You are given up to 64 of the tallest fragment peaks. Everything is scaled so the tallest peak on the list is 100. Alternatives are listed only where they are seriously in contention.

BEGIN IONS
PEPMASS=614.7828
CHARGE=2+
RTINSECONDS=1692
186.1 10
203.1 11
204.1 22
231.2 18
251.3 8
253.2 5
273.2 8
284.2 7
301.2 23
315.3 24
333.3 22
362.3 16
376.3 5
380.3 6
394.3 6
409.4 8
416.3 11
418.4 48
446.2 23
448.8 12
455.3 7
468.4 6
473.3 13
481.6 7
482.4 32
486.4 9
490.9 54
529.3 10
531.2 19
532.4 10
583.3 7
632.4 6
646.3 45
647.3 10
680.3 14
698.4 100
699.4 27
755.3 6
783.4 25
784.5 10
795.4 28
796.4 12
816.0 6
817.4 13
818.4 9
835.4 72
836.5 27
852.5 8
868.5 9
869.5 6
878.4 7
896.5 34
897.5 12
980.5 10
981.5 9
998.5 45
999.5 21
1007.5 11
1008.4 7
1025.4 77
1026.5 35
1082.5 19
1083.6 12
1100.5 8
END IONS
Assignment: TEYHDHLEGK, probability 0.99
Monoisotopic mass: 1227.5520 Da
Protein match: 2Fe-2S ferredoxin (B9G79_02955, A0A1Z3N554)
Protein positions: 321-330
Order not fixed by the main ion series: T1-E2
Fragment assignments: y2 204.1, y3 333.3, y4 446.2, y5 583.3, y6 698.4, y7 835.4, y7^2 418.4, y8 998.5, b2 231.2, b3 394.3, b4 531.2, b5 646.3, b6 783.4, b7 896.5, b7^2 448.8, b8 1025.4, b9 1082.5, y2-H2O 186.1, y7-H2O 817.4, y8-H2O 980.5, y8-H2O^2 490.9, b3-H2O 376.3, b7-H2O 878.4, b8-H2O 1007.5, a2 203.1, a6 755.3, b5+i 647.3, y6+i 699.4, b6+i 784.5, y7+i 836.5, b7+i 897.5, y8+i 999.5, b8-H2O+i 1008.4, b8+i 1026.5, b9+i 1083.6

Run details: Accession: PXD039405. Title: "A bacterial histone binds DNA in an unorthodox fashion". Recorded for this sample: organism: Bdellovibrio bacteriovorus; material: cells; extract: sucrose gradient top fraction (soluble cytosolic proteins); method: LTQ Orbitrap Velos, CID, 120 min stepped gradient. Enzyme: trypsin. Fragmentation | CID. Low-resolution MS/MS; allow 0.5 m/z on fragment masses.